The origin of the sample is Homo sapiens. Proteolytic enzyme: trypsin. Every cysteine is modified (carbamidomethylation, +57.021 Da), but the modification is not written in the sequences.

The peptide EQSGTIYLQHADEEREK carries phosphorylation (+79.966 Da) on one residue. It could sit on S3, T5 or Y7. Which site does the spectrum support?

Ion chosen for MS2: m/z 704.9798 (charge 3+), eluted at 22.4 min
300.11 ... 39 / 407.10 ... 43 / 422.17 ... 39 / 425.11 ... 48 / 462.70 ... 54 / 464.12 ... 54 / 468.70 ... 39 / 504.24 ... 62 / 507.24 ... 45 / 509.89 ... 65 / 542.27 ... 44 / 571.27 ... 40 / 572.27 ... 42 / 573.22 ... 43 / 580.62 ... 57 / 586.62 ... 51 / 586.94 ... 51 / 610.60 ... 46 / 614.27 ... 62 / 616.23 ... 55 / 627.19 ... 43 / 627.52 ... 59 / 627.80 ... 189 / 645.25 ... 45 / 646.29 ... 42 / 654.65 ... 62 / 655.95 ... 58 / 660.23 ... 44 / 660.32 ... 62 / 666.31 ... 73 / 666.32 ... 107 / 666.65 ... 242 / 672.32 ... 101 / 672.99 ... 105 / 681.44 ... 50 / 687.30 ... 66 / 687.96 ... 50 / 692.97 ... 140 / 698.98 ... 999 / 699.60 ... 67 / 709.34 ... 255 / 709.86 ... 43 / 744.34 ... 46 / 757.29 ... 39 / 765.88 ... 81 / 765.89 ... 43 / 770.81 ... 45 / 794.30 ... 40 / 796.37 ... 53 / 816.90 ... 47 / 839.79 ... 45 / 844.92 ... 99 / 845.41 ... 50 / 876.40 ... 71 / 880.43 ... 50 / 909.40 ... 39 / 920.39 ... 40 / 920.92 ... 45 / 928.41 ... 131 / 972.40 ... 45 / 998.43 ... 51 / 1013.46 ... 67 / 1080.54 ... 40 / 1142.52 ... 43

The modification is placed on S3, which gives EQS(+79.97)GTIYLQHADEEREK. With the modification on S3 there is a fit to b3 at 425.11 and y14^2 at 844.92; with it on T5 there is not. y11^2 at 709.34, y12^2 at 765.88 and y14^2 at 844.92: consistent with S3, not with Y7.

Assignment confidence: highly likely
Labelled peaks: 407.10 is b3-H2O; 425.11 is b3; 464.12 is b4-H2O; 507.24 is y8^2; 571.27 is y9^2; 627.80 is y10^2; 672.32 is parent-H3PO4^3; 698.98 is parent-H2O^3; 709.34 is y11^2; 765.88 is y12^2; 844.92 is y14^2; 876.40 is y7; 928.41 is y15^2; 972.40 is b8; 1013.46 is y8